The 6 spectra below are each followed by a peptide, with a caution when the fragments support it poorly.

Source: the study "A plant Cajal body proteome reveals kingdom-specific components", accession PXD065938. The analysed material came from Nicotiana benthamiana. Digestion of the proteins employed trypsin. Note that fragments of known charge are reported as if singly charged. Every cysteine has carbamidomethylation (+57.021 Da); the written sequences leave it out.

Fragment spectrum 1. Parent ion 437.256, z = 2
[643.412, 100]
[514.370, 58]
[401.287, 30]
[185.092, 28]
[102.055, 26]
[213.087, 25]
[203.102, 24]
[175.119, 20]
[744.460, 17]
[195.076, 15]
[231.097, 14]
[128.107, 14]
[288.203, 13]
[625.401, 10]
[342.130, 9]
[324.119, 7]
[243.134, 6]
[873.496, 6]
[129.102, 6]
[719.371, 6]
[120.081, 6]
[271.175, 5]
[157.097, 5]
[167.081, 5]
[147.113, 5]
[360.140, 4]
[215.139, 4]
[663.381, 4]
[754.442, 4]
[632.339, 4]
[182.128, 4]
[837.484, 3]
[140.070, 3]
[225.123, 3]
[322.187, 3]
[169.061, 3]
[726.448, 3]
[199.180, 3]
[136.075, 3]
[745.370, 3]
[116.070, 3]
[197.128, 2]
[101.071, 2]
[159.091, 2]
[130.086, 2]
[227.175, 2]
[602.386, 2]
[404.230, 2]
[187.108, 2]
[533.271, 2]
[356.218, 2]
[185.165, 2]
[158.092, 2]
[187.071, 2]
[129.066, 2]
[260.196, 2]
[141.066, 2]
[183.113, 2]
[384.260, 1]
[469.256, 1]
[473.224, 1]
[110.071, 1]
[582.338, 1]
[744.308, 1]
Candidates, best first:
  ETEIILR, leaning, 75%
Peak identities: 175.119 -> y1, 288.203 -> y2, 401.287 -> y3, 514.370 -> y4, 643.412 -> y5, 744.460 -> y6, 231.097 -> b2, 360.140 -> b3, 473.224 -> b4, 158.092 -> y1-NH3, 271.175 -> y2-NH3, 384.260 -> y3-NH3, 625.401 -> y5-H2O, 726.448 -> y6-H2O, 213.087 -> b2-H2O, 342.130 -> b3-H2O, 102.055 -> a1, 203.102 -> a2, 199.180 -> int. II-CO, 215.139 -> int. EI-CO, 225.123 -> int. EI-H2O, 227.175 -> int. II, 243.134 -> int. EI, 356.218 -> int. EII

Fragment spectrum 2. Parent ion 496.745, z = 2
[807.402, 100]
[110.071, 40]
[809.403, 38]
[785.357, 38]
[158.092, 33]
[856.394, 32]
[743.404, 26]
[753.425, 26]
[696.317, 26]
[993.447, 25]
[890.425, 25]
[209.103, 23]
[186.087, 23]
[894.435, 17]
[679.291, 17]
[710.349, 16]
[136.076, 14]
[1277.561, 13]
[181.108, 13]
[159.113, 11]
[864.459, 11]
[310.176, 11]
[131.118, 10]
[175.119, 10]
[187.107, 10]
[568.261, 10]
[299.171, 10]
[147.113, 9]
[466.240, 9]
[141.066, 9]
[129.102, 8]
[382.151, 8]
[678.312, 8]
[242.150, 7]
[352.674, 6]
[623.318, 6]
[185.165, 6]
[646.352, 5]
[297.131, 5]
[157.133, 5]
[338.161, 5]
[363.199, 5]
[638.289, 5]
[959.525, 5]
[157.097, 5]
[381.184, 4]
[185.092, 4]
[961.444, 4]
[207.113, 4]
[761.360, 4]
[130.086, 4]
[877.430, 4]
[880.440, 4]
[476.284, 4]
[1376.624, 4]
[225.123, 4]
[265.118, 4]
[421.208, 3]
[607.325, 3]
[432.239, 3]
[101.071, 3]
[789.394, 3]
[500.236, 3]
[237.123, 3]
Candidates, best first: unknown

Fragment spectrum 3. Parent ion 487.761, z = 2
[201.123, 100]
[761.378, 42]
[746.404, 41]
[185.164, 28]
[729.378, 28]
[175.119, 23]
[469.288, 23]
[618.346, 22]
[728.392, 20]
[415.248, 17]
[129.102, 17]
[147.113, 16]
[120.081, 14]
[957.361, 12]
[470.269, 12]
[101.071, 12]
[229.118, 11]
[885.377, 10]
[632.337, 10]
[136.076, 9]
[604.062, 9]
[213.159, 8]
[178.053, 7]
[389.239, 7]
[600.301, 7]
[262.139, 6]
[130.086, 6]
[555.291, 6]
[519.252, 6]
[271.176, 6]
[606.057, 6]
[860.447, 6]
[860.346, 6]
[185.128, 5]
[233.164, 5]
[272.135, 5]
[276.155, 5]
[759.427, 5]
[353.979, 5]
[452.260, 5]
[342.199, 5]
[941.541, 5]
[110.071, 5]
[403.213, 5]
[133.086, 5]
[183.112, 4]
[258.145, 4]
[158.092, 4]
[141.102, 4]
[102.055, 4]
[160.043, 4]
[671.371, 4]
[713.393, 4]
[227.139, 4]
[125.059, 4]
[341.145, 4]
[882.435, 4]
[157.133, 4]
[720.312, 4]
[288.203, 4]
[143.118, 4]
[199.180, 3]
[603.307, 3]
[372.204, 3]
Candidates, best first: not identified

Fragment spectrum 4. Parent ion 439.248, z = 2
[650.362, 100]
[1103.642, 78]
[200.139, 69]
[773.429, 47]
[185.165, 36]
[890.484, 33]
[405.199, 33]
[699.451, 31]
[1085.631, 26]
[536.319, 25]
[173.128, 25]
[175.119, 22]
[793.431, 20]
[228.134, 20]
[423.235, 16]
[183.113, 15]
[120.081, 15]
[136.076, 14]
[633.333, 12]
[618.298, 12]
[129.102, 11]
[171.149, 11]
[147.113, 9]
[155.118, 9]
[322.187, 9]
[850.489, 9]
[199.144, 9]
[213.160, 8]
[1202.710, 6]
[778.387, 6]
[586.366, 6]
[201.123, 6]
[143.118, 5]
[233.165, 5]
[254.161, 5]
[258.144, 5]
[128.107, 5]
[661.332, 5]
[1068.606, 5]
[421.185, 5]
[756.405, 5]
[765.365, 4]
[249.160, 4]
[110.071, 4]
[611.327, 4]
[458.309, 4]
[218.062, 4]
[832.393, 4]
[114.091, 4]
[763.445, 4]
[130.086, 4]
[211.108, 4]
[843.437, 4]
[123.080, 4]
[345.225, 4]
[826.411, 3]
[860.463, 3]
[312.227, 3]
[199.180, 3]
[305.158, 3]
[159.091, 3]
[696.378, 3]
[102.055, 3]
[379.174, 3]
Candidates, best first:
  NLNLTFR, confident, 98%
Modified residues: none; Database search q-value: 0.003
Peak identities: 175.119 -> y1, 322.187 -> y2, 423.235 -> y3, 536.319 -> y4, 650.362 -> y5, 763.445 -> y6, 228.134 -> b2, 305.158 -> y2-NH3, 633.333 -> y5-NH3, 211.108 -> b2-NH3, 200.139 -> a2, 120.081 -> imm. F

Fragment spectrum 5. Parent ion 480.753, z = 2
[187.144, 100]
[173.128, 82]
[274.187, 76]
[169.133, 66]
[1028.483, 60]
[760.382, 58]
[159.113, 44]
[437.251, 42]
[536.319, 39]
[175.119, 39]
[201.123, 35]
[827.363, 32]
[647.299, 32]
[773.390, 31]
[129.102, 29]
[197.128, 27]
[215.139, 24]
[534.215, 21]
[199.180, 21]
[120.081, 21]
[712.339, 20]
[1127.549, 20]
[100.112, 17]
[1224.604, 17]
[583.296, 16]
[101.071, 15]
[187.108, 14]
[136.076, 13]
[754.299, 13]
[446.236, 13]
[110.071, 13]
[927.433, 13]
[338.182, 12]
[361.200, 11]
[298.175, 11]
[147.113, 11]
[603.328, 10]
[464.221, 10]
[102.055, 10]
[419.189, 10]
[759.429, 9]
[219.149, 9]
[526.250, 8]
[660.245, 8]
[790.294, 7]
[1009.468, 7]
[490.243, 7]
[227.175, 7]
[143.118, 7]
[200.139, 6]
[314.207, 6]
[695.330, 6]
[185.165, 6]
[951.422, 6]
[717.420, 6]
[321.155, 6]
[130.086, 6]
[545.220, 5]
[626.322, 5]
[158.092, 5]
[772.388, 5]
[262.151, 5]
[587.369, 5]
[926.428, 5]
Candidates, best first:
  SILLDEDR, leaning, 80%
Peak identities: 175.119 -> y1, 419.189 -> y3, 534.215 -> y4, 647.299 -> y5, 760.382 -> y6, 201.123 -> b2, 314.207 -> b3, 158.092 -> y1-NH3, 173.128 -> a2, 102.055 -> imm. E

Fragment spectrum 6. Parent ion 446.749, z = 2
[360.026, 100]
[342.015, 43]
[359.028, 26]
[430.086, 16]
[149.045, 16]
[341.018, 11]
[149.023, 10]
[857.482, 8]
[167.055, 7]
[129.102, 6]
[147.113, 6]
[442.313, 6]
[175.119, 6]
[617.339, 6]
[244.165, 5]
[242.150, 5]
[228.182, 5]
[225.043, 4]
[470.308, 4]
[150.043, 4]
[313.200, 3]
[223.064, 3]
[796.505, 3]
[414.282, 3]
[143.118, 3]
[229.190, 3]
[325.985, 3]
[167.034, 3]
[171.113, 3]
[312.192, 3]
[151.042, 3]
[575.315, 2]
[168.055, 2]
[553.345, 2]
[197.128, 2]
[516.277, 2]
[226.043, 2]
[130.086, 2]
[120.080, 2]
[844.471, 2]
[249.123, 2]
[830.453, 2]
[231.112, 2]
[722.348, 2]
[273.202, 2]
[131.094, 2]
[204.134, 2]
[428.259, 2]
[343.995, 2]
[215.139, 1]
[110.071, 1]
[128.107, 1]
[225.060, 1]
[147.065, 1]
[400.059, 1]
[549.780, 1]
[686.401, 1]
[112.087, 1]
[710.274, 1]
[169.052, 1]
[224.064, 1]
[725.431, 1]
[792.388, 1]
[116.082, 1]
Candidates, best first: no confident match